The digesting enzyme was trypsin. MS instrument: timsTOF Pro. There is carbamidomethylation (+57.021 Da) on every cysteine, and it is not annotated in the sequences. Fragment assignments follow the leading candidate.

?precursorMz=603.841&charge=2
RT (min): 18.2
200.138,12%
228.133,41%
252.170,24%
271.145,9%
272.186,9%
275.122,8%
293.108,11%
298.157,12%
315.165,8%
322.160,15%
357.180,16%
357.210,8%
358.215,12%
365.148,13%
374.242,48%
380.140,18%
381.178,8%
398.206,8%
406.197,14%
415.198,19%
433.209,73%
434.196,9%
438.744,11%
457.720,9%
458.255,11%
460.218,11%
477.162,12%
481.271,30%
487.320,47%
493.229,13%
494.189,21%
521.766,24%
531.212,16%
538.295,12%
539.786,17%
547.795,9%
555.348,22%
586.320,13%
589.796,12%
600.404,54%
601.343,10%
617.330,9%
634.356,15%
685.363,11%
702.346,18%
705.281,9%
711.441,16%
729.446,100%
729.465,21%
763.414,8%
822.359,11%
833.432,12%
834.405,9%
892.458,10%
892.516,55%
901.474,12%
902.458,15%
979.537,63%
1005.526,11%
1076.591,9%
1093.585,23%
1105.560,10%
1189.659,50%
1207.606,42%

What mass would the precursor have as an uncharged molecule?
1205.667 Da, calculated as (m/z − 1.00728) × 2.

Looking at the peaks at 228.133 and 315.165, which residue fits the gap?
For a gap of 87.032, the match is serine (S), with residue mass 87.032.

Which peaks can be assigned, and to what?
374.242 [y3], 487.320 [y4], 600.404 [y5], 729.446 [y6], 892.516 [y7], 979.537 [y8], 1093.585 [y9], 228.133 [b2], 315.165 [b3], 833.432 [b7], 357.210 [y3-NH3], 711.441 [y6-H2O], 481.271 [y8-H2O^2], 538.295 [y9-H2O^2], 460.218 [b4-H2O], 702.346 [b6-H2O], 200.138 [a2], 406.197 [int. YEL], 493.229 [int. SYEL], 494.189 [int. NSYE]

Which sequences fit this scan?
LNSYELINLK (confidence 99%)

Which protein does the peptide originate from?
Vacuolar protein sorting-associated protein 3 (VPS3, P23643), residues 293 to 302.

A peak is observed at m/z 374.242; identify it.
Peak at m/z 374.242, assigned y3: the last 3 residues (NLK), charge 1+.